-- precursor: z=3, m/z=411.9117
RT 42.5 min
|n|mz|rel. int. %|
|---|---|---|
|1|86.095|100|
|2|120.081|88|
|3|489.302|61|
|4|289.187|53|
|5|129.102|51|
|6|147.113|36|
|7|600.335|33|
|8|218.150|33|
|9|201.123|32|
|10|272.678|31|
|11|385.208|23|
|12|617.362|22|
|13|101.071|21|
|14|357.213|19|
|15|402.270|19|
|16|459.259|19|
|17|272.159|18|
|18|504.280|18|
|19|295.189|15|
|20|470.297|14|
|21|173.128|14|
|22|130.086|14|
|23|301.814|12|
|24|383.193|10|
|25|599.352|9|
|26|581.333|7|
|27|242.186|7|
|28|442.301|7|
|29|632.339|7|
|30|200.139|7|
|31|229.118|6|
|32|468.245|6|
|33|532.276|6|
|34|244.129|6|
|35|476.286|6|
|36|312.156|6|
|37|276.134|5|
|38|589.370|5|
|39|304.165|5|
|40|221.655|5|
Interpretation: IKDIFQSIAAK (confident)
Modifications: none | Molecular formula: C57H96N14O16 | Bond coverage: 9 of 10 | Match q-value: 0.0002
What each peak is: 86.10 [immonium L/I]; 120.08 [immonium F]; 489.30 [y5]; 289.19 [y3]; 129.10 [y1-H2O]; 147.11 [y1]; 600.34 [b5-NH3]; 218.15 [y2]; 201.12 [y2-NH3]; 617.36 [b5]; 101.07 [immonium Q]; 357.21 [b3]; 402.27 [y4]; 272.16 [y3-NH3]; 504.28 [int. KDIF]; 470.30 [b4]; 130.09 [y1-NH3]; 599.35 [b5-H2O]; 242.19 [b2]; 442.30 [a4]; 200.14 [y2-H2O]; 229.12 [int. DI]; 244.13 [int. KD]; 276.13 [int. FQ]; 589.37 [a5]

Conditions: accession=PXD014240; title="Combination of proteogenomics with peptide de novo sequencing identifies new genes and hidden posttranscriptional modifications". The biological source of the sample is Sordaria macrospora. The digest was prepared with trypsin.